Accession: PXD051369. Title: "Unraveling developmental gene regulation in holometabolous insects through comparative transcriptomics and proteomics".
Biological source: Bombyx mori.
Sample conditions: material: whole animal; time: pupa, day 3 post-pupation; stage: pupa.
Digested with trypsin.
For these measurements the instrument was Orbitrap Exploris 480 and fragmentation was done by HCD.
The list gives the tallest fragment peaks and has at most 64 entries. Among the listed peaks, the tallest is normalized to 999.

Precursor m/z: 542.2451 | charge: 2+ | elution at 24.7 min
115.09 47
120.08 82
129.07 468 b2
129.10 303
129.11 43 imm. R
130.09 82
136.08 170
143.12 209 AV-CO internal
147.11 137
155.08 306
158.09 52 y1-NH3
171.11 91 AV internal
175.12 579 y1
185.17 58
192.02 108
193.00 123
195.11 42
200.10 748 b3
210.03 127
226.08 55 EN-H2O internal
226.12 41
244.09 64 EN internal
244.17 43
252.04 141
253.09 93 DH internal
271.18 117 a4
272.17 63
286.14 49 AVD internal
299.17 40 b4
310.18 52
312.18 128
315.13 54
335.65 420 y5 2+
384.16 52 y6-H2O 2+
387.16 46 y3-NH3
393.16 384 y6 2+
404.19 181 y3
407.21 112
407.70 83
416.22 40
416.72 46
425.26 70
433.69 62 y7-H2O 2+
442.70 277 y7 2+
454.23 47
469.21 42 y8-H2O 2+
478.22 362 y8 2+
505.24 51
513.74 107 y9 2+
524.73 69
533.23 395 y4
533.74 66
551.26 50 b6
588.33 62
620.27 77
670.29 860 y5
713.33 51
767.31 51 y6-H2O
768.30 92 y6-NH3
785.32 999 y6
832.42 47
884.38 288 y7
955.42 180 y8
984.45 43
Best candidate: GAAVDHENDR [very strong, 99%]
Mods: none | Theoretical neutral mass: 1082.4741 Da | Backbone bonds with an ion: 8 of 9 | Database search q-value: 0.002 | Taxon: Bombyx mori | Residues the ladder does not order: N8-D9